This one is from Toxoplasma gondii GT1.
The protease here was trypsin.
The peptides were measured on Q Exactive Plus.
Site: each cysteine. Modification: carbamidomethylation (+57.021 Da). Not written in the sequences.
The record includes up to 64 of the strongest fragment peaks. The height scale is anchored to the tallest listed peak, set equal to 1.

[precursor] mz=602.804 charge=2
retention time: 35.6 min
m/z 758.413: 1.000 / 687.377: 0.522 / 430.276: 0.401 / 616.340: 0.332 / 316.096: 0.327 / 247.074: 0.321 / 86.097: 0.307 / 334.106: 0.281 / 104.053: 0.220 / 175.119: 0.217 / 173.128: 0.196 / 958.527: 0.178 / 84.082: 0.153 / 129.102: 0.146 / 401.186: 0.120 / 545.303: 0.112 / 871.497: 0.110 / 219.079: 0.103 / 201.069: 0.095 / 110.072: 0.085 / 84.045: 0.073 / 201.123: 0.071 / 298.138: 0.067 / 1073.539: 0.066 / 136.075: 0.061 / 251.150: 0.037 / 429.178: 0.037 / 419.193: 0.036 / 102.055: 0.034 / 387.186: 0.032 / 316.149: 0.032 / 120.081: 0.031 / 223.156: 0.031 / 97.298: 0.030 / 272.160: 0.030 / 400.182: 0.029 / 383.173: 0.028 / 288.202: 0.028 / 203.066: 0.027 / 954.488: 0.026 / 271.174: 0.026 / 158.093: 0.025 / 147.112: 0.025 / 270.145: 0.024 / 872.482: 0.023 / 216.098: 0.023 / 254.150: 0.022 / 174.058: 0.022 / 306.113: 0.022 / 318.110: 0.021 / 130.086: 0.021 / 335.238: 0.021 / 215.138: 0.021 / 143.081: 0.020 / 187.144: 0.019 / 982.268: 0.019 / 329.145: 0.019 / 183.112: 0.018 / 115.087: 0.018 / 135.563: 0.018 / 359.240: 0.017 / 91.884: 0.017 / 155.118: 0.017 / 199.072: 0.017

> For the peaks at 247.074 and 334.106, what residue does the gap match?
A difference of 87.032 is observed; it matches serine (S), residue mass 87.032.

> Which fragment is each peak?
y_1 175.119, y_2 288.202, y_3 359.240, y_4 430.276, y_5 545.303, y_6 616.340, y_7 687.377, y_8 758.413, y_9 871.497, y_10 958.527, b_2 247.074, b_3 334.106, y_1-NH3 158.093, y_2-NH3 271.174, b_3-H2O 316.096, b_4-H2O 429.178, a_2 219.079, a_3 306.113, internal-AA-CO 115.087, internal-AA 143.081, internal-SI-CO 173.128, internal-SI-H2O 183.112, internal-SI 201.123, internal-DS 203.066, internal-SIA-H2O 254.150, internal-SIA 272.160, internal-DSI-H2O 298.138, internal-DSI 316.149, internal-AAAD 329.145, internal-DSIA 387.186, Imm-L/I 86.097, Imm-M 104.053

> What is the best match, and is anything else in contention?
MDSIAAADAAIR - 0.99

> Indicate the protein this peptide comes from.
RNA recognition motif-containing protein (TGGT1_321500, A0A125YP61), residues 85 to 96.

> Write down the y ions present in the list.
y1, y2, y3, y4, y5, y6, y7, y8, y9 and y10.